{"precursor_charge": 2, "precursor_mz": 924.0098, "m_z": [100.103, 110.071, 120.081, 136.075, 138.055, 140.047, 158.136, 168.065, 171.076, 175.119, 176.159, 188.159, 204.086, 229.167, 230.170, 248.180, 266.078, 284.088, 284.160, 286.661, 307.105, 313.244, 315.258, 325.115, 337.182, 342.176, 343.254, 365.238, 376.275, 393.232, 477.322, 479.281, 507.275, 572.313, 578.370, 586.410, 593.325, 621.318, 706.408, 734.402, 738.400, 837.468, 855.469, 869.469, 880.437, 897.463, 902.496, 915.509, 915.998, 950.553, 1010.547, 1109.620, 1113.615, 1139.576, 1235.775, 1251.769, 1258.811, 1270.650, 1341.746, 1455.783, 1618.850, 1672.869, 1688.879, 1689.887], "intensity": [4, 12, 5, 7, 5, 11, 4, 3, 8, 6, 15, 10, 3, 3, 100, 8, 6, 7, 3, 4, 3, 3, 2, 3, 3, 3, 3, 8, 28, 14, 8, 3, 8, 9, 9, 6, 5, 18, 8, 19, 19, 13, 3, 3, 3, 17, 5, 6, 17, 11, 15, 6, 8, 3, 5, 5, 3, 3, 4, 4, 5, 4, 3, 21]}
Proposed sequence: [TMT6plex]-YNNLYLVC[Carbamidomethyl]TTK[TMT6plex]
Confidence: 0.99
Modified residues: a TMT 6/10/11-plex tag on the N-terminus, carbamidomethylation on C8 and a TMT 6/10/11-plex tag on K11
Elemental formula: C78[13C]8H137N17[15N]2O23S
Explained intensity: 58%
Organism: Nematostella vectensis
Fragment annotation: {"Y immonium": 136.075, "whole tag": 230.170, "int. NNL": 342.176, "a1": 365.238, "y1": 376.275, "b1": 393.232, "y2": 477.322, "a2": 479.281, "b2": 507.275, "y3": 578.370, "a3": 593.325, "b3": 621.318, "a4": 706.408, "b4": 734.402, "y4": 738.400, "y5": 837.468, "a5": 869.469, "b5-NH3": 880.437, "b5": 897.463, "y6": 950.553, "b6": 1010.547, "b7": 1109.620, "y7": 1113.615}

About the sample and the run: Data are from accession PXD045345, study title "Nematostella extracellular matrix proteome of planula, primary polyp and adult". Sample from Nematostella vectensis. The study defines the extracellular matrix proteome (matrisome) of the sea anemone Nematostella vectensis and how it changes across life stages. Decellularized mesoglea from planula larvae (3 dpf), primary polyps (10 dpf) and adults was analysed in biological triplicates by TMT9plex quantitative proteomics with high pH fractionation. Sample details: material: decellularized mesoglea (extracellular matrix). Cleavage enzyme: trypsin. The experiment used Q Exactive as its mass spectrometer.